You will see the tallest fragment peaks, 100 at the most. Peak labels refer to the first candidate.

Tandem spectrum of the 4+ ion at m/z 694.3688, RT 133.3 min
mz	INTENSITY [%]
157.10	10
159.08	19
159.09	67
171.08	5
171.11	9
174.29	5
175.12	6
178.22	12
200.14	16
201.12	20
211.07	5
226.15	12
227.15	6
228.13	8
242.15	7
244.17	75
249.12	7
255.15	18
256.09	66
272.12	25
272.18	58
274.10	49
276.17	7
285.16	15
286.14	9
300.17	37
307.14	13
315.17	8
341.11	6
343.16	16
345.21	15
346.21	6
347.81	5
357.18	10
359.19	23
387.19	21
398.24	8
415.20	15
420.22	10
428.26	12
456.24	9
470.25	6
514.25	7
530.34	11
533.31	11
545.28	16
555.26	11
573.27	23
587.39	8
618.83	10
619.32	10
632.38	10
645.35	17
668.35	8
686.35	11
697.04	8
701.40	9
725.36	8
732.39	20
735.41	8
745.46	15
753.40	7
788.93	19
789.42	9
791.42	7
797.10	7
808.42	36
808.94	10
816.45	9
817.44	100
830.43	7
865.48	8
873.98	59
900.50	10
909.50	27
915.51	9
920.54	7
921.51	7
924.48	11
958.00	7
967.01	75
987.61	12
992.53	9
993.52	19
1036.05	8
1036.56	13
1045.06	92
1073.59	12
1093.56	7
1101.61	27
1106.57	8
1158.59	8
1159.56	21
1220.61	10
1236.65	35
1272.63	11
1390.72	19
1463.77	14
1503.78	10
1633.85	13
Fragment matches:
  244.17 y2 +PK
  345.21 y3 +T
  816.45 y7
  1073.59 y9 +EK
  1236.65 y10 +Y
  618.83 y10^2
  1463.77 y12 +NI
  732.39 y12^2
  788.93 y13^2 +L
  817.44 y14^2 +G
  873.98 y15^2 +L
  909.50 y16^2 +A
  967.01 y17^2 +D
  1045.06 y19^2 +GV
  697.04 y19^3
  1101.61 y20^2 +L
  159.08 b2 +GT
  274.10 b3 +D
  387.19 b4 +L
  573.27 b5 +W
  686.35 b6 +L
  226.15 y2-18
  900.50 y16-18^2
  958.00 y17-18^2
  1036.05 y19-18^2
  1036.56 y19-17^2
  256.09 b3-18
  555.26 b5-18
  668.35 b6-18
  725.36 b7-18
  359.19 a4
  157.10 internal GV
  171.11 internal LG
  200.14 internal LN-28
  228.13 internal LN
  242.15 internal ALG
  272.12 internal GVD
  272.18 internal LW-28
  285.16 internal GLN
  286.14 internal VDA
  300.17 internal LW
  343.16 internal GVDA
  398.24 internal LGLN
  415.20 internal DLW
  159.09 immonium W
Ranked matches: {"GTDLWLGVDALGLNIYEKDDKLTPK": "99%"}
Formula: C126H200N30O40 | Mass error: -2.8 ppm | Intensity explained: 67%

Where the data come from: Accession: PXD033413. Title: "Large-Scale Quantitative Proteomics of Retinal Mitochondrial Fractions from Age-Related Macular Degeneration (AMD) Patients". The sample is from Homo sapiens. Digestion enzyme: trypsin. Acquired on Orbitrap Fusion Lumos.